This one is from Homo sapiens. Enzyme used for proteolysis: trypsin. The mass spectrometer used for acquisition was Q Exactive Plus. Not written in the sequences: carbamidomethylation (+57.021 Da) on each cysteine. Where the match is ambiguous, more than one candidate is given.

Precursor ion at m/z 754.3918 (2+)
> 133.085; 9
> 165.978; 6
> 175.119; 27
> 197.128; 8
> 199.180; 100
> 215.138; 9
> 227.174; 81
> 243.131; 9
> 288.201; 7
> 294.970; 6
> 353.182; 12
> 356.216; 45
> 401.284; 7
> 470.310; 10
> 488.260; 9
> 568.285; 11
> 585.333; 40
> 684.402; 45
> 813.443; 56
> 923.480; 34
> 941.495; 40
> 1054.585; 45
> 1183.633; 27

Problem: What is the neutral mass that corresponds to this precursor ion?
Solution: The m/z less the proton mass (1.00728), all multiplied by 2, is 1506.769 Da.

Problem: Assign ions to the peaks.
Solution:
y1 +R	175.119
y2 +L	288.201
y3 +L	401.284
y4 +S[+79.9663]	568.285
b2 +LL	227.174
b3 +E	356.216
y4-H3PO4	470.310
y5-H3PO4	585.333
y6-H3PO4	684.402
y7-H3PO4	813.443
y8-H3PO4	941.495
y9-H3PO4	1054.585
y10-H3PO4	1183.633
a2	199.180
LE-CO internal	215.138
LE internal	243.131

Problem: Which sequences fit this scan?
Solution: LLELQEVDS[+79.9663]LLR (prob. 99%)

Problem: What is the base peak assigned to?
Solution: The peak at m/z 199.180 belongs to a2, i.e. the first 2 residues (LL), charge 1+, minus CO.

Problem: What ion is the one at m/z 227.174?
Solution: m/z 227.174 is identified as b2, representing the first 2 residues (LL), charge 1+.